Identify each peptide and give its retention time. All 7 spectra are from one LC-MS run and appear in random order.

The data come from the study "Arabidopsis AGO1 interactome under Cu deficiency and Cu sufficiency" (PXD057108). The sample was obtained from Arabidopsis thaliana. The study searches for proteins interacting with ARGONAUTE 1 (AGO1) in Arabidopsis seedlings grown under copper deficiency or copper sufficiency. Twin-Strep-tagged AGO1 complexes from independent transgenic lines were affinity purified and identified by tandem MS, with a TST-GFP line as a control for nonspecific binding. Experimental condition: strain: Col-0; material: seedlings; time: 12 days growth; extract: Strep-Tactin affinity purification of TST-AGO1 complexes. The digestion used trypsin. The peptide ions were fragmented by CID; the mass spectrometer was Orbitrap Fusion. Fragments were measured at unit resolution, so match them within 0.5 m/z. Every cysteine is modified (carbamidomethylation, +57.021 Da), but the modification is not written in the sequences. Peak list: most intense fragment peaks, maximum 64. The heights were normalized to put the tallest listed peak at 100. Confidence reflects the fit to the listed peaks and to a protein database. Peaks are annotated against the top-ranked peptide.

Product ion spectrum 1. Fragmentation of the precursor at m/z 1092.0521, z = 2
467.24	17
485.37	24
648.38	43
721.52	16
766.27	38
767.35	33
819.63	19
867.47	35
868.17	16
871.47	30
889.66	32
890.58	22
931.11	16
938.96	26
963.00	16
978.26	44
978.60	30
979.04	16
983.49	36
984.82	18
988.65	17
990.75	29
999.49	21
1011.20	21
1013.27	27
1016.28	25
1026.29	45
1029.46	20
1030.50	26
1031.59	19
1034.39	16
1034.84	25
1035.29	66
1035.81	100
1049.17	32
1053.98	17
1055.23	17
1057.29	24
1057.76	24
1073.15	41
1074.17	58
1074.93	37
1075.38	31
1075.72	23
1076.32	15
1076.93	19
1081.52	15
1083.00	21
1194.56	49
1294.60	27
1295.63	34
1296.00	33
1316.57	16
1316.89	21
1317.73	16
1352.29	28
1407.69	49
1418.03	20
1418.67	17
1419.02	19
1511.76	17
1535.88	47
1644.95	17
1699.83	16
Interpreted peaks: y6 = 766.27 | y7 +T = 867.47 | y8 +Y = 1030.50 | y10 +TY = 1294.60 | y11 +L = 1407.69 | y12 +K = 1535.88 | y15²⁺ +KEY = 978.60 | b5 = 485.37 | b6 +Y = 648.38 | b8 +KL = 889.66 | b9 +T = 990.75 | b5-H2O = 467.24 | b8-H2O = 871.47 | precursor-H2O²⁺ = 1083.00 | b8 13C = 890.58 | y8 13C = 1031.59
Leading candidate: AGVKEYKLTYYTPEYETK (0.99)
Elution time: 41.6 minutes

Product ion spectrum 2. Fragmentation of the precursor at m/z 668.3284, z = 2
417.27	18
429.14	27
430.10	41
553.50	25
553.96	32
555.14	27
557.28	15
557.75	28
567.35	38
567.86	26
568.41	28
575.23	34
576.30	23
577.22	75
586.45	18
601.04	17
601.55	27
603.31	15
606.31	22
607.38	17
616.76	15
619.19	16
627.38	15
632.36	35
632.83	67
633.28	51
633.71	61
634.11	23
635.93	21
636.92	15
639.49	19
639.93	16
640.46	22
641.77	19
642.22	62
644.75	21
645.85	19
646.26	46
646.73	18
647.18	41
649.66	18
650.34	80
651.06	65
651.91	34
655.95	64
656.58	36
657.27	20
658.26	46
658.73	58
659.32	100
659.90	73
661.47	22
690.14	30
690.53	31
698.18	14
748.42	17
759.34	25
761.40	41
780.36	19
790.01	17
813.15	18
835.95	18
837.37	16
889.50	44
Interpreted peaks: y4 = 417.27 | y5 +C = 577.22 | y6 +I = 690.53 | y7 +A = 761.40 | y9 +GA = 889.50 | b6 = 575.23 | b7 +A = 646.26 | b8 +I = 759.34 | b4-H2O = 429.14 | b6-H2O = 557.28 | precursor-H2O²⁺ = 659.32
Leading candidate: LADFGAAICGANR (0.99)
Elution time: 48.2 minutes

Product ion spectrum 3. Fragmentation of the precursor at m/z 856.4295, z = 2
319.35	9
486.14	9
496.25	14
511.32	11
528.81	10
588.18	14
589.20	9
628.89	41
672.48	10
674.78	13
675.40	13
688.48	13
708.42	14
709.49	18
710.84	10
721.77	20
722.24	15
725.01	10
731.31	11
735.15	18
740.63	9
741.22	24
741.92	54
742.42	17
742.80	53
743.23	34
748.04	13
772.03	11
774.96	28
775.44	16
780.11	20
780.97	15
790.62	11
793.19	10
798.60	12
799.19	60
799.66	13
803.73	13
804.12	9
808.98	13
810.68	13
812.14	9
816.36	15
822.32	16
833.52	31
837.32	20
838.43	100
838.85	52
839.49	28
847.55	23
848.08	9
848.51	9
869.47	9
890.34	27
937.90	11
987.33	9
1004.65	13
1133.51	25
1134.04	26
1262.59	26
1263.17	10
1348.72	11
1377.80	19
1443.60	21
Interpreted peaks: y7 = 793.19 | y8 +P = 890.34 | y9 +N = 1004.65 | y10 +E = 1133.51 | y12 +SK = 1348.72 | y12²⁺ = 674.78 | b6 = 708.42 | b7 +N = 822.32 | b11 = 1262.59 | b12 +D = 1377.80 | precursor-H2O²⁺ = 847.55
Leading candidate: YSISKENPSQKDTSK (0.99)
Elution time: 22.3 minutes

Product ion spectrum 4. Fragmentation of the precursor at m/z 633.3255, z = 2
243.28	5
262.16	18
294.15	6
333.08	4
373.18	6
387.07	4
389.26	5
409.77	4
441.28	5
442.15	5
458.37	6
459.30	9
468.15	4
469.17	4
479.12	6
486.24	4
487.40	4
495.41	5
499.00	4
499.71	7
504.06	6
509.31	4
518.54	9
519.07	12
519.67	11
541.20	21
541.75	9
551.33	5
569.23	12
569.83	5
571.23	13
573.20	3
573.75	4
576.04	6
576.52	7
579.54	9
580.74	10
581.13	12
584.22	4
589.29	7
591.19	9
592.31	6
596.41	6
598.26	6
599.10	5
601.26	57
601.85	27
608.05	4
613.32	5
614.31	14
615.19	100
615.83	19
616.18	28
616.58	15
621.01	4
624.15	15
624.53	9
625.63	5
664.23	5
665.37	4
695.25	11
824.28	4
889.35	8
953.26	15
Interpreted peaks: y2 +M[Oxidation]K = 294.15 | y4 +GK = 479.12 | y6 +SE = 695.25 | y7 +E = 824.28 | y8 +E = 953.26 | y9²⁺ +K = 541.20 | b4 = 442.15 | b5 +E = 571.23 | y5-NH3 = 591.19 | precursor-H2O²⁺ = 624.15
Leading candidate: AIKEESEGKM[Oxidation]K (0.99)
Elution time: 18.9 minutes

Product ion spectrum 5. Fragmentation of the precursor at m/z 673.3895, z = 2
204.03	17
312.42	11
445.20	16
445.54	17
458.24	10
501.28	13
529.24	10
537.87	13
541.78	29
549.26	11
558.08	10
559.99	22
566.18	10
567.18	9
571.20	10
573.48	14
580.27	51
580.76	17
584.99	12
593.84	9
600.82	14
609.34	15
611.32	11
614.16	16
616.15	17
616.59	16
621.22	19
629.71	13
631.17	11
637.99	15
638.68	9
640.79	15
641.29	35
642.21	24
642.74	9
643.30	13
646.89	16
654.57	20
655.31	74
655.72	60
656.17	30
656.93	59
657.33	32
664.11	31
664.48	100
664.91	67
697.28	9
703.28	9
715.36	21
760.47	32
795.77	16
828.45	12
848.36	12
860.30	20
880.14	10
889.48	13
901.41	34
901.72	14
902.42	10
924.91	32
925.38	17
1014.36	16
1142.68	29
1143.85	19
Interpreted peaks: y2 +GK = 204.03 | y4 +LK = 445.20 | y6 +AD = 631.17 | y7 +E = 760.47 | y9²⁺ +LK = 501.28 | y11²⁺ +GT = 580.27 | b5 = 458.24 | b7 +KE = 715.36 | b9 +AD = 901.41 | b10 +L = 1014.36 | b11 +K = 1142.68 | b7-H2O = 697.28 | precursor-H2O²⁺ = 664.48 | b11 13C = 1143.85
Leading candidate: SVGTLKEADLKGK (0.99)
Elution time: 27.3 minutes

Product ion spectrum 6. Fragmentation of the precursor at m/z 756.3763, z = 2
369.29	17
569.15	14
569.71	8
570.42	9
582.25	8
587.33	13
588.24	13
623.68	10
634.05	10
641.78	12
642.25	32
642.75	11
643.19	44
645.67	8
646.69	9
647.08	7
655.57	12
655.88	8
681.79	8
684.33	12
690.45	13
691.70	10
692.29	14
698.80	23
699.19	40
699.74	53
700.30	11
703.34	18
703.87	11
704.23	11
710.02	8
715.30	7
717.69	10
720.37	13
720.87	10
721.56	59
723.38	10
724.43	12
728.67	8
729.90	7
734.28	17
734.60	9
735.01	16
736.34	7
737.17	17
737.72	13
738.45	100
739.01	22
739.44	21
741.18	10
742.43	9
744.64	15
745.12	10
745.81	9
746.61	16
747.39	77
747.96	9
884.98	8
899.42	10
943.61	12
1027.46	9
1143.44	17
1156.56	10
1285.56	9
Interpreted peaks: y5 = 569.15 | y6 +D = 684.33 | y8 +SK = 899.42 | y9 +Q = 1027.46 | y10 +E = 1156.56 | y11 +E = 1285.56 | y11²⁺ = 643.19 | y12²⁺ +L = 699.74 | b8 = 943.61 | precursor-H2O²⁺ = 747.39
Leading candidate: LLEEQSKDMYAGK (0.99)
Elution time: 33.5 minutes

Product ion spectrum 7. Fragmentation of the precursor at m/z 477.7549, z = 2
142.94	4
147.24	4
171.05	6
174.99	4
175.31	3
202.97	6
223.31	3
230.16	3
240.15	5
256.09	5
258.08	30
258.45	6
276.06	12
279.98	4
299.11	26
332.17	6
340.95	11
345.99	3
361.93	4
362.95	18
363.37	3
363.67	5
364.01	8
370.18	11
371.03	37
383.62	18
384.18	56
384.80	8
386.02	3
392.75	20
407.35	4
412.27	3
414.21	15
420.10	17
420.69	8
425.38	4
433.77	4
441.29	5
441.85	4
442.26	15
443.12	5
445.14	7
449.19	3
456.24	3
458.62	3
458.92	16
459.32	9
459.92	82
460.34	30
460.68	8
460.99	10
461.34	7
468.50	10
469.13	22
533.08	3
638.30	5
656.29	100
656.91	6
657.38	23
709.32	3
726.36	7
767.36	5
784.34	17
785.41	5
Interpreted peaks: y1 +K = 147.24 | y6 = 656.29 | y7 +Q = 784.34 | y7²⁺ = 392.75 | y8²⁺ +V = 442.26 | b2 +AV = 171.05 | b3 +Q = 299.11 | y2-H2O = 230.16 | y6-H2O = 638.30 | y7-NH3 = 767.36 | y7 13C = 785.41
Leading candidate: AVQPHSSTK (0.99)
Elution time: 15.5 minutes